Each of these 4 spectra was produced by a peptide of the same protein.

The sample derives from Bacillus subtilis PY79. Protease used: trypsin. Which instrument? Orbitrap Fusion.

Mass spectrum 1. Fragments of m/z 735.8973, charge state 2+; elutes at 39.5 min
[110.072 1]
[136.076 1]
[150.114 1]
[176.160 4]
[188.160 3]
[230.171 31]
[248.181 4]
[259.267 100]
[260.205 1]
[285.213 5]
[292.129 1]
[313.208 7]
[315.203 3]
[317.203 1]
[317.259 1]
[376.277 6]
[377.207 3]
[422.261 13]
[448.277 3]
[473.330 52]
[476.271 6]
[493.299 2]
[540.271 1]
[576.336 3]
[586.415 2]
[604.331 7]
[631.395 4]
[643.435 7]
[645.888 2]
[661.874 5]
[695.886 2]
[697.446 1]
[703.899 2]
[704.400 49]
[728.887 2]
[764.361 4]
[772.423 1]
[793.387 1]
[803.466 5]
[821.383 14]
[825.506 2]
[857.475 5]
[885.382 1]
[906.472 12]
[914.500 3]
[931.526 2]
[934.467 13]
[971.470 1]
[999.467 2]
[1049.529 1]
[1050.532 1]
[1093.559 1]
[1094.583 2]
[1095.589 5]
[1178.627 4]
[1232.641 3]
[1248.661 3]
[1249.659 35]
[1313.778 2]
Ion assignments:
473.33 → y2
230.17 → whole tag
821.38 → b5-CH4SO
934.47 → b6-CH4SO
643.44 → y4
604.33 → b3-CH4SO
376.28 → y1
476.27 → b2-CH4SO
803.47 → y5
764.36 → b4-CH4SO
914.50 → y6-NH3
377.21 → b1
931.53 → y6
586.42 → y3
703.90 → precursor-CH4SO++
1094.58 → y7
885.38 → b5
136.08 → Y immonium
540.27 → b2
Match: (tmt)-M(ox)YQC(cam)GLPK(tmt), high, 99%

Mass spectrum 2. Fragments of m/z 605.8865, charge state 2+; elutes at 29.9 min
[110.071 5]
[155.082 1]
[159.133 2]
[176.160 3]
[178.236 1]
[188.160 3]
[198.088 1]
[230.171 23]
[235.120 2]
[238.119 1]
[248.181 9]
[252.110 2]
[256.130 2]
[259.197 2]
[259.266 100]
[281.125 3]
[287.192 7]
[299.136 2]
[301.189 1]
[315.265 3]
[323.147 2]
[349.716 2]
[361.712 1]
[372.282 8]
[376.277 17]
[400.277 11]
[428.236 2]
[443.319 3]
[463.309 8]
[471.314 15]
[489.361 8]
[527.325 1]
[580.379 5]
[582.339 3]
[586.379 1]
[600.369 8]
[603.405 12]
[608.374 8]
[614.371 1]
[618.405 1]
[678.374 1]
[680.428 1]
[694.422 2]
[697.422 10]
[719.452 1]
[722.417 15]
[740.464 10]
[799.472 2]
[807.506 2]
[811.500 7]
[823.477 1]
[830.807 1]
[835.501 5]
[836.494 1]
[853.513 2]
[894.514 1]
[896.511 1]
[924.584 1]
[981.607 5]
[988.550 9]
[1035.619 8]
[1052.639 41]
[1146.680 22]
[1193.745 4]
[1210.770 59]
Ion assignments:
1210.77 → precursor
230.17 → whole tag
376.28 → y1
722.42 → b5
471.31 → b3
603.41 → y3
400.28 → b2
740.46 → y4
608.37 → b4
372.28 → a2
489.36 → y2
287.19 → b1
811.50 → y5
580.38 → a4
110.07 → H immonium
835.50 → b6
443.32 → a3
694.42 → a5
807.51 → a6
259.20 → a1
323.15 → int(AHN)
924.58 → y6
361.71 → b5++
586.38 → y3-NH3
Match: (tmt)-GLAHNIK(tmt), high, 99%

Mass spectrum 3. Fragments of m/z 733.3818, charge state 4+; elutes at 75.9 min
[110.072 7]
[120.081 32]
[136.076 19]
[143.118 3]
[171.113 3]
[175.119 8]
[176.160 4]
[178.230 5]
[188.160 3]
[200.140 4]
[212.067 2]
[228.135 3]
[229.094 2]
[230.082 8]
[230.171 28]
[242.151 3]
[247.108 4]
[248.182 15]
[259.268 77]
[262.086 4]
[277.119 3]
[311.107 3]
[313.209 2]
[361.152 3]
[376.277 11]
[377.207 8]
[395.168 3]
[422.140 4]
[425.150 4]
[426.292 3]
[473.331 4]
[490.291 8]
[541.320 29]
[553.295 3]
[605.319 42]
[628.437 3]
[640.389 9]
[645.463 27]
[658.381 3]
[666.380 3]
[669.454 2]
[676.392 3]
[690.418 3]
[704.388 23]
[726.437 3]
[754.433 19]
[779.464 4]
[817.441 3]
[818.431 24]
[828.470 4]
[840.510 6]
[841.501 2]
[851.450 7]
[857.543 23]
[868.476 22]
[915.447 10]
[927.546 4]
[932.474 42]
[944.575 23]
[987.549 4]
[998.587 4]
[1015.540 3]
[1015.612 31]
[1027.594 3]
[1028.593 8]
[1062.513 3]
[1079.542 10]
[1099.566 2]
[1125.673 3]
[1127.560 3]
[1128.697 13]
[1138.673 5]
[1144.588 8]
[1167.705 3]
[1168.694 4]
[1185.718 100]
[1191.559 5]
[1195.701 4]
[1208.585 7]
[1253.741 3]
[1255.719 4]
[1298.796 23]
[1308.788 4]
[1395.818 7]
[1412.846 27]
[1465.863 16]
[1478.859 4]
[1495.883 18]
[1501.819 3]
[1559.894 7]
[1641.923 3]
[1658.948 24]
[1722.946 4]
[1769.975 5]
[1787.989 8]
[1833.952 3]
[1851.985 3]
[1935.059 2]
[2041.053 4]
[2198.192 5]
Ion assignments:
1185.72 → y9
605.32 → b3
932.47 → b6
120.08 → F immonium
1015.61 → y7
541.32 → b3-CH4SO
230.17 → whole tag
645.46 → y3
1412.85 → y11
1658.95 → y13-CH4SO
818.43 → b5
1298.80 → y10
944.58 → y6
857.54 → y5
704.39 → b4
868.48 → b6-CH4SO
136.08 → Y immonium
754.43 → b5-CH4SO
1495.88 → y12-CH4SO
1128.70 → y8
1079.54 → b7
915.45 → b6-NH3
640.39 → b4-CH4SO
175.12 → y1
377.21 → b1
490.29 → b2
1144.59 → b8-CH4SO
1787.99 → y14-CH4SO
1208.59 → b8
1559.89 → y12
1395.82 → y11-NH3
840.51 → y5-NH3
1191.56 → b8-NH3
1722.95 → y13
1168.69 → y9-NH3
262.09 → int(M(ox)N)
200.14 → int(NI-CO)
998.59 → y7-NH3
425.15 → int(YM(ox)N)
927.55 → y6-NH3
1167.71 → y9-H2O
628.44 → y3-NH3
143.12 → int(IG-CO)
311.11 → int(YM(ox))
228.14 → int(NI)
1062.51 → b7-NH3
426.29 → b2-CH4SO
277.12 → int(FE)
1851.99 → y14
1015.54 → b7-CH4SO
171.11 → int(IG)
242.15 → int(GLA)
676.39 → a4
229.09 → int(NN)
1935.06 → y15-CH4SO
Match: (tmt)-M(ox)LDVNNFEYM(ox)NIGLASPDK(tmt)IR, high, 99%

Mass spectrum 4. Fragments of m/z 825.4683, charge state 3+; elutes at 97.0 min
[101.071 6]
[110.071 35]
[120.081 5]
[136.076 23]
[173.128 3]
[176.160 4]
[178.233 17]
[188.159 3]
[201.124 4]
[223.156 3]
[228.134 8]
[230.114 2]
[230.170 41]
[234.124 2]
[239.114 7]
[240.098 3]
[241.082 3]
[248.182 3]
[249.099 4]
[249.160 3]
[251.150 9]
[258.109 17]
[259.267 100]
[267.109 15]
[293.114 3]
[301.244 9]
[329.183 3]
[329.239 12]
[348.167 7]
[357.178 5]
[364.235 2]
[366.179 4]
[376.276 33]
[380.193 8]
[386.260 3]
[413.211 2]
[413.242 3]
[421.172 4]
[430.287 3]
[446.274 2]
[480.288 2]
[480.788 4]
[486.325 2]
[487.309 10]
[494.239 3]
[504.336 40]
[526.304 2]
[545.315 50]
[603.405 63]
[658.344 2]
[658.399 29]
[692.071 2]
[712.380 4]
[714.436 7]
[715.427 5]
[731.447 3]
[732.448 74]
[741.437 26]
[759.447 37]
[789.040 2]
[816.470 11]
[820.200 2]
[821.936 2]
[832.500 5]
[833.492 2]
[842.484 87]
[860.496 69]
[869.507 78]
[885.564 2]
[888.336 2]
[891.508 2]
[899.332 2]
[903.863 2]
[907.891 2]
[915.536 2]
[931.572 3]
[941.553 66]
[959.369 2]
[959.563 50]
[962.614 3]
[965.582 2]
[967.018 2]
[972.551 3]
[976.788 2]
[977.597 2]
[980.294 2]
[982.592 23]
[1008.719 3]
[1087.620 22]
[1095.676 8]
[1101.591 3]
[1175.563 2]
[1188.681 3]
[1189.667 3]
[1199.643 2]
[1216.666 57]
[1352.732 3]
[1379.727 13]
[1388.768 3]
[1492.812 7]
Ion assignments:
842.48 → b6-H2O
869.51 → y5
732.45 → y4
860.50 → b6
941.55 → b7-H2O
603.41 → y3
1216.67 → b9
545.32 → b3
959.56 → b7
230.17 → whole tag
504.34 → y2
759.45 → b5
110.07 → H immonium
376.28 → y1
658.40 → b4
741.44 → b5-H2O
136.08 → Y immonium
982.59 → y6
1087.62 → b8
258.11 → int(QE)
267.11 → int(HE)
1379.73 → b10
329.24 → b1
487.31 → y2-NH3
301.24 → a1
251.15 → int(LH)
380.19 → int(LHE)
228.13 → int(VQ)
1095.68 → y7
714.44 → y4-H2O
1492.81 → b11
348.17 → int(HEV-H2O)
239.11 → int(HE-CO)
101.07 → Q immonium
715.43 → y4-NH3
832.50 → a6
357.18 → int(VQE)
201.12 → int(TV)
249.10 → int(HE-H2O)
421.17 → int(QEY)
366.18 → int(HEV)
240.10 → int(QE-H2O)
931.57 → a7
494.24 → int(HEVQ)
329.18 → int(TVQ)
223.16 → int(LH-CO)
430.29 → b2
173.13 → int(TV-CO)
293.11 → int(EY)
731.45 → a5
230.11 → int(QE-CO)
1199.64 → b9-NH3
486.33 → y2-H2O
364.24 → int(LLH)
Match: (tmt)-VTDLTTVQEYLLHEVQK(tmt), high, 99%

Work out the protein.
DNA-directed RNA polymerase subunit beta' (rpoC, P37871).

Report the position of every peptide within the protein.
MLDVNNFEYMNIGLASPDKIR (1-21), MYQCGLPK (352-359), GLAHNIK (378-384), VTDLTTVQEYLLHEVQK (1037-1053).

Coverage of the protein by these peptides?
4% of the sequence (53 out of 1199 residues).